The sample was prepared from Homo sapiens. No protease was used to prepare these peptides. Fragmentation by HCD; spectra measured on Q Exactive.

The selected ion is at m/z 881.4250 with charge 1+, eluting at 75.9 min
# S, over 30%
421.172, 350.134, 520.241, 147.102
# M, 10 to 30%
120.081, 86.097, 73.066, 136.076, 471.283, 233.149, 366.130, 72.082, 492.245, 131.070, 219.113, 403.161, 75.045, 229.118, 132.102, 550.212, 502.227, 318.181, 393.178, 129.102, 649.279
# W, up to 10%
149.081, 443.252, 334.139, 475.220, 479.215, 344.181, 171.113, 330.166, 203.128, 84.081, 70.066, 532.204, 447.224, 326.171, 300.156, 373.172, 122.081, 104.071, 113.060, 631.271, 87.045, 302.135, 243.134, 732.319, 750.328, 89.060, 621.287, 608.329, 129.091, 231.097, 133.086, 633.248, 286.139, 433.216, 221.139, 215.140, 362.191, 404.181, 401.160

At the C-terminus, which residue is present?
L/I, that is, leucine or isoleucine.

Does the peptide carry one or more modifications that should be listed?
No modifications to list.

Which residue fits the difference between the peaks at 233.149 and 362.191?
The difference is 129.042, which corresponds to glutamate (E), residue mass 129.043.

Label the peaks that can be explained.
- y_1, 132.10
- y_2, 233.15
- y_3, 362.19
- b_3, 350.13
- b_4, 421.17
- b_5, 520.24
- b_6, 649.28
- b_7, 750.33
- y_2-H2O, 215.14
- y_3-H2O, 344.18
- y_4-H2O, 443.25
- b_4-H2O, 403.16
- b_5-H2O, 502.23
- b_6-H2O, 631.27
- b_7-H2O, 732.32
- a_4, 393.18
- a_5, 492.25
- a_6, 621.29
- internal AV, 171.11
- internal FA, 219.11
- internal VE, 229.12
- internal ET, 231.10
- internal AVE, 300.16
- internal FAV, 318.18
- internal VET, 330.17
- internal DFA, 334.14
- internal FAVE, 447.22
- imm. V, 72.08
- imm. L/I, 86.10
- imm. F, 120.08

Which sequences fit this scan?
SDFAVETL
Certainty: 0.99
Other possibilities: none

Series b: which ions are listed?
b3, b4, b5, b6 and b7.

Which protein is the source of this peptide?
Zinc finger protein 638 (ZNF638, Q14966), residues 1158 to 1165.